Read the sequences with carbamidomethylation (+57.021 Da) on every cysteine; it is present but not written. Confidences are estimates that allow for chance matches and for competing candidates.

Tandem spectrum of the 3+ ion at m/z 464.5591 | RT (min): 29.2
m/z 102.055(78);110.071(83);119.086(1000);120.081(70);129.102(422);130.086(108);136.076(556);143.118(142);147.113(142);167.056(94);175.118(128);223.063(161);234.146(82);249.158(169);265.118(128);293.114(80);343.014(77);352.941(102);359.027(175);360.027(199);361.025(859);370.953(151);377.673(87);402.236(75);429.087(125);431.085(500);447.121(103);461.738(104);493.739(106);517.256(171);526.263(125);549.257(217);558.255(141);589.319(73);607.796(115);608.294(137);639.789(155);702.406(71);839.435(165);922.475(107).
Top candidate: IYEM(+15.99)SSNKTFR
Certainty: 99%
Mods: oxidation on M4; Calculated mass: 1390.6551 Da; Matched intensity: 26%; Cleavages seen: 5 of 10; Taxon: Bacillus atrophaeus; Neutral mass: 1390.655 Da; Residues the ladder does not order: S5-F10
Peak labels:
102.055,imm E
120.081,imm F
136.076,imm Y
175.118,y1
249.158,a2
461.738,y8-CH4SO²⁺
493.739,y8²⁺
549.257,y9-H2O²⁺
558.255,y9²⁺
639.789,y10²⁺
839.435,y7
922.475,y8-CH4SO

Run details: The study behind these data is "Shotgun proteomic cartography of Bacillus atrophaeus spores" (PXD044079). The material is from Bacillus atrophaeus ATCC 9372. Peptides were generated by digestion with trypsin. MS/MS acquired on Q Exactive HF.